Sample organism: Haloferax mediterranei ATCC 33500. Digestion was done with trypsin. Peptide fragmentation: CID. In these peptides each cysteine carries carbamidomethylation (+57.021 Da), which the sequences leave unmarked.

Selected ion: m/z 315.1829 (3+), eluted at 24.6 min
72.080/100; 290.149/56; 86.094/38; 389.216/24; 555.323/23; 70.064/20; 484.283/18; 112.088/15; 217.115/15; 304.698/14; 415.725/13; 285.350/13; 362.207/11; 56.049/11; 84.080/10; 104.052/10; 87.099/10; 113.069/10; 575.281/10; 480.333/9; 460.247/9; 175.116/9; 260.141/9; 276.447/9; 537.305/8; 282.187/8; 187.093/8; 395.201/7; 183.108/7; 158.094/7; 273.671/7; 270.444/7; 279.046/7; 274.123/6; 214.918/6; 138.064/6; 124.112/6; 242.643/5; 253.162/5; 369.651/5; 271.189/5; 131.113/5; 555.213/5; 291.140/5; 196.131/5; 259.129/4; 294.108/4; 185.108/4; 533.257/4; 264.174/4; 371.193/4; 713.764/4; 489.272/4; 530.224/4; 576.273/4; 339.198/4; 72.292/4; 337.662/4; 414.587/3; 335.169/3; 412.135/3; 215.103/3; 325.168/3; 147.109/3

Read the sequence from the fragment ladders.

Since the precursor at m/z 315.1829 has charge 3+, its neutral mass is 942.527 Da.

Reading the y ions from the C-terminus, with water plus a proton (19.018) as the start:
y1 175.116: +156.098 = R
y2 290.149: +115.033 = D
y3 389.216: +99.067 = V
y4 460.247: +71.031 = A
y5 575.281: +115.034 = D
Gap from the last y ion to MH+: 368.25 = unidentified residues

Start at 1.007 (a proton) and follow the b series from the N-terminus:
b 484.283: +483.276 = unidentified residues
b 555.323: +71.040 = A
Spacing between the final b ion and MH+ minus water: 370.20 = unidentified residues

Sequence with mass gaps: [368.25]DAVDR.

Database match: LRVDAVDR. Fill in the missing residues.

Gap 368.25 -> LRV (368.254)
The peptide's calculated mass is 942.525 Da.

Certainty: firm, 99%
Peak identities:
72.080 V immonium
86.094 L/I immonium
158.094 y1-NH3
175.116 y1
215.103 internal VD
242.643 b4^2+
253.162 b2-NH3
290.149 y2
389.216 y3
415.725 y7^2+
460.247 y4
484.283 b4
537.305 b5-H2O
555.323 b5
575.281 y5